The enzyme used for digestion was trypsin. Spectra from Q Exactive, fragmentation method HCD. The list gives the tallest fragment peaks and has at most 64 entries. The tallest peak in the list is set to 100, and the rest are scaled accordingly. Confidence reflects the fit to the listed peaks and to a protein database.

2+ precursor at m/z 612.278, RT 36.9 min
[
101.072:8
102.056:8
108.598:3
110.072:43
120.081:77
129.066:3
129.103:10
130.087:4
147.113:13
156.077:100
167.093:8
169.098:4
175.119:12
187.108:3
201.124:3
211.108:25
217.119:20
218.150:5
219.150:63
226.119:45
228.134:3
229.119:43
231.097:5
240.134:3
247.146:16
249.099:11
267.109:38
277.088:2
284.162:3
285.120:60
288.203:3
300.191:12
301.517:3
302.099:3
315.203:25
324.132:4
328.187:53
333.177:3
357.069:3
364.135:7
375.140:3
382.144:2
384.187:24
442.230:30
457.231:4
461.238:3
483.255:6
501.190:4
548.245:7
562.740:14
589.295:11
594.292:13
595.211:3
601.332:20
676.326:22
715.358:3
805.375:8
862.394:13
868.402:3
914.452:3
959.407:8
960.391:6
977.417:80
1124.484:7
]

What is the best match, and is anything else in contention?
VFN(deam)GESGAQDAK
Confidence: near certain, 99%

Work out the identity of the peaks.
147.11  y1+
218.15  y2+
333.18  y3+
461.24  y4+
589.30  y6+
676.33  y7+
805.38  y8+
862.39  y9+
977.42  y10+
1124.48  y11+
562.74  y11++
247.15  b2+
548.25  b5+
129.10  y1-H2O+
130.09  y1-NH3+
201.12  y2-NH3+
959.41  y10-H2O+
960.39  y10-NH3+
219.15  a2+
302.10  internal-N(deam)GE
101.07  imm(Q)
102.06  imm(E)
120.08  imm(F)

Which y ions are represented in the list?
y1, y2, y3, y4, y6, y7, y8, y9, y10 and y11.

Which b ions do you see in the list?
b2 and b5.

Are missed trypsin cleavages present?
No missed cleavages.